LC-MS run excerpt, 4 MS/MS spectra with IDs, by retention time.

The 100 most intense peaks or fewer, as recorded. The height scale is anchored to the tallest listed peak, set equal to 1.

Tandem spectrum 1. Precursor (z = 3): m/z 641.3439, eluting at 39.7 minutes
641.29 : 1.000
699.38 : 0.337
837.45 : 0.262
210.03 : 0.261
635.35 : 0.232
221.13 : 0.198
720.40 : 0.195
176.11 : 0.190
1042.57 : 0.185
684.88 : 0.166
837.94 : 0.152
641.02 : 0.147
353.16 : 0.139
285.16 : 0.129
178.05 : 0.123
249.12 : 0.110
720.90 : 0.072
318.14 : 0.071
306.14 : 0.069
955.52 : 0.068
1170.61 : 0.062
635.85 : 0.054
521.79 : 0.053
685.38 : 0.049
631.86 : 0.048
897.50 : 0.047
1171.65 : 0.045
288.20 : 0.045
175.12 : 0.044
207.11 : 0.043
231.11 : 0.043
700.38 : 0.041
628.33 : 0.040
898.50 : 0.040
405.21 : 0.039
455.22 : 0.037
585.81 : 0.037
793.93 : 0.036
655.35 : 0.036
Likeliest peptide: FTSFAVVQSGAKPGAGELR, 0.99
Elemental formula: C86H136N24O26
Monoisotopic mass: 1921.0058 Da
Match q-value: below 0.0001
Measured neutral mass: 1921.010 Da
Fragment ions:
| m/z | ion |
|---|---|
| 175.12 | y1 |
| 221.13 | a2 |
| 231.11 | b2-H2O |
| 249.12 | b2 |
| 288.20 | y2 |
| 306.14 | internal SFA |
| 318.14 | b3-H2O |
| 405.21 | internal SFAV |
| 521.79 | y11 2+ |
| 585.81 | y12 2+ |
| 635.35 | y13 2+ |
| 635.85 | y13 2+ 13C |
| 684.88 | y14 2+ |
| 685.38 | y14 2+ 13C |
| 699.38 | y7 |
| 700.38 | y7 13C |
| 720.40 | y15 2+ |
| 720.90 | y15 2+ 13C |
| 793.93 | y16 2+ |
| 837.45 | y17 2+ |
| 955.52 | y10 |
| 1042.57 | y11 |
| 1170.61 | y12 |

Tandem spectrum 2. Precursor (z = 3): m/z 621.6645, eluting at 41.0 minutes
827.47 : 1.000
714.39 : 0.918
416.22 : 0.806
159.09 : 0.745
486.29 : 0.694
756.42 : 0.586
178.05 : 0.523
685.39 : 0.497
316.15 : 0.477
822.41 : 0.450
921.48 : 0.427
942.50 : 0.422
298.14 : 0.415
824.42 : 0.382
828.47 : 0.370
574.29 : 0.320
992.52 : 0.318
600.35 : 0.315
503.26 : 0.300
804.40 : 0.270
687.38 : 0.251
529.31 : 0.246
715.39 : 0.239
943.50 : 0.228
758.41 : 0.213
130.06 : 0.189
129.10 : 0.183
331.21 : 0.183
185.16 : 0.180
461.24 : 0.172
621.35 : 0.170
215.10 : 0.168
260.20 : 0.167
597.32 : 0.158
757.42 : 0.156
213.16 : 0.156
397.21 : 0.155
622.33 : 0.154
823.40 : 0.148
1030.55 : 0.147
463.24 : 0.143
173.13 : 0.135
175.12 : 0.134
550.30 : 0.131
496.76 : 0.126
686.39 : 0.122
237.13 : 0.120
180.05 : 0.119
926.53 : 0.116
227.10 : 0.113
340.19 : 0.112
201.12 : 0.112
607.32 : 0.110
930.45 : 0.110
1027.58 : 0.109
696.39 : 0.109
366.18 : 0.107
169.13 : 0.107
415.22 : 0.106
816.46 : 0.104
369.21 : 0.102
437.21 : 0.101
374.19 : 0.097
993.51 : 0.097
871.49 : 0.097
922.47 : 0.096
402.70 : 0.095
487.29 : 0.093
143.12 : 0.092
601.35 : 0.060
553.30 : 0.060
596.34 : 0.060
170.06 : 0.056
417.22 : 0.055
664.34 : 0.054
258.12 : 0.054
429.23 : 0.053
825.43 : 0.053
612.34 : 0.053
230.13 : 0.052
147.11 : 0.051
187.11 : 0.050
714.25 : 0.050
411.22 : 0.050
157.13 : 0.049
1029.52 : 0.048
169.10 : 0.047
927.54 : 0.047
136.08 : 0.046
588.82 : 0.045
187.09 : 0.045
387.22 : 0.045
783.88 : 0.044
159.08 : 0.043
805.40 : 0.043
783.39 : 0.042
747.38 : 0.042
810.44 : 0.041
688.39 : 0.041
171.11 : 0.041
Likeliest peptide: VHEALGGTGVWAAQPELK, 0.99
Elemental formula: C84H131N23O25
Monoisotopic mass: 1861.9686 Da
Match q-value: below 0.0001
Measured neutral mass: 1861.972 Da
Fragment ions:
| m/z | ion |
|---|---|
| 129.10 | y1-H2O |
| 147.11 | y1 |
| 159.09 | immonium W |
| 237.13 | b2 |
| 260.20 | y2 |
| 340.19 | internal PEL |
| 366.18 | b3 |
| 374.19 | b8-H2O 2+ |
| 402.70 | b9-H2O 2+ |
| 437.21 | b4 |
| 461.24 | b10 2+ |
| 463.24 | y8-NH3 2+ |
| 486.29 | y4 |
| 487.29 | y4 13C |
| 550.30 | b5 |
| 596.34 | y5-H2O |
| 597.32 | y5-NH3 |
| 607.32 | b6 |
| 664.34 | b7 |
| 685.39 | y6 |
| 686.39 | y6 13C |
| 747.38 | b8-H2O |
| 756.42 | y7 |
| 757.42 | y7 13C |
| 804.40 | b9-H2O |
| 805.40 | b9-H2O 13C |
| 822.41 | b9 |
| 921.48 | b10 |
| 942.50 | y8 |
| 943.50 | y8 13C |
Looks chimeric with: VDTVLNALPGSR (2+), giving y1 175.12, b2 215.10, b3 316.15, b4 415.22, y4 416.22, y5 529.31, y6 600.35, y7 714.39, y8 827.47

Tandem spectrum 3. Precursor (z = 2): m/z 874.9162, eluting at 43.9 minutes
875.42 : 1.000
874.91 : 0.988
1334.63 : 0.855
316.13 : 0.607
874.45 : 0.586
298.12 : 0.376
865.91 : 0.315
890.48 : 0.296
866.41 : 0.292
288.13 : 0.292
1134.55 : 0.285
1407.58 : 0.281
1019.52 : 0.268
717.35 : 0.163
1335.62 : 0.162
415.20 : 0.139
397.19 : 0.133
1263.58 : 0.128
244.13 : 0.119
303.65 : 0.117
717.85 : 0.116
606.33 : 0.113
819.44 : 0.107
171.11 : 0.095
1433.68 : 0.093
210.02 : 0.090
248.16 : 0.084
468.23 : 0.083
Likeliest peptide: EWVAEDEAGRPNFTK, 0.99
Elemental formula: C77H113N21O26
Monoisotopic mass: 1747.8166 Da
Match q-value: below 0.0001
Measured neutral mass: 1747.818 Da
Fragment ions:
| m/z | ion |
|---|---|
| 171.11 | internal VA |
| 248.16 | y2 |
| 288.13 | a2 |
| 298.12 | b2-H2O |
| 316.13 | b2 |
| 397.19 | b3-H2O |
| 415.20 | b3 |
| 468.23 | b4-H2O |
| 606.33 | y5 |
| 717.35 | y13 2+ |
| 717.85 | y13 2+ 13C |
| 819.44 | y7 |
| 865.91 | prec-H2O 2+ |
| 874.91 | prec 2+ |
| 875.42 | prec 2+ 13C |
| 890.48 | y8 |
| 1019.52 | y9 |
| 1134.55 | y10 |
| 1263.58 | y11 |
| 1334.63 | y12 |
| 1335.62 | y12 13C |
| 1433.68 | y13 |

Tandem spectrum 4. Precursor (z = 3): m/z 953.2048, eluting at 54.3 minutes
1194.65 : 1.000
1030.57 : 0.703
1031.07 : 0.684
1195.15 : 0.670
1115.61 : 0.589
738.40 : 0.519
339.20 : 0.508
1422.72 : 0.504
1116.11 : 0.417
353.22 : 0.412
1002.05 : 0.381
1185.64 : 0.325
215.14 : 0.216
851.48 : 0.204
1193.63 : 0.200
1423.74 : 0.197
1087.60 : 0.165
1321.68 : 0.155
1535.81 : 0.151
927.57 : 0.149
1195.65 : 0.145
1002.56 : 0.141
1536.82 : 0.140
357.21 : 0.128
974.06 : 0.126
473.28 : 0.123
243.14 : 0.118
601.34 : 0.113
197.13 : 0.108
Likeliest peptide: LGVSIGTGIGGPVTLLTQNDLLHQQGLR, 0.90
Elemental formula: C125H213N37O39
Monoisotopic mass: 2856.5821 Da
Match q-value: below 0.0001
Measured neutral mass: 2856.593 Da
Fragment ions:
| m/z | ion |
|---|---|
| 197.13 | internal PV |
| 215.14 | internal TL |
| 339.20 | b4-H2O |
| 357.21 | b4 |
| 473.28 | y4 |
| 601.34 | y5 |
| 738.40 | y6 |
| 851.48 | y7 |
| 1002.05 | y18 2+ |
| 1002.56 | y18 2+ 13C |
| 1030.57 | y19 2+ |
| 1031.07 | y19 2+ 13C |
| 1115.61 | y21 2+ |
| 1116.11 | y21 2+ 13C |
| 1185.64 | y23-H2O 2+ |
| 1193.63 | y10 |
| 1194.65 | y23 2+ |
| 1195.15 | y23 2+ 13C |
| 1195.65 | y23 2+ 13C2 |
| 1321.68 | y11 |
| 1422.72 | y12 |
| 1423.74 | y12 13C |
| 1535.81 | y13 |
| 1536.82 | y13 13C |

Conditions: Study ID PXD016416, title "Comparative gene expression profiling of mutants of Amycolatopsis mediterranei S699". The specimen is from Amycolatopsis mediterranei S699. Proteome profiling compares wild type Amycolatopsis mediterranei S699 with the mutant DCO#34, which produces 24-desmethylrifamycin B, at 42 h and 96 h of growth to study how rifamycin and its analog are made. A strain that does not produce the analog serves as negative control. Cells lysed in SDS/DTT buffer with heat-freeze cycles and bead beating, acetone/TCA precipitation, trypsin digestion (in-solution or in-gel), nanoLC C18 reversed-phase with data-dependent MS/MS on an Orbitrap. Sample conditions: material: cells. enzyme=trypsin. These spectra were measured on Q Exactive.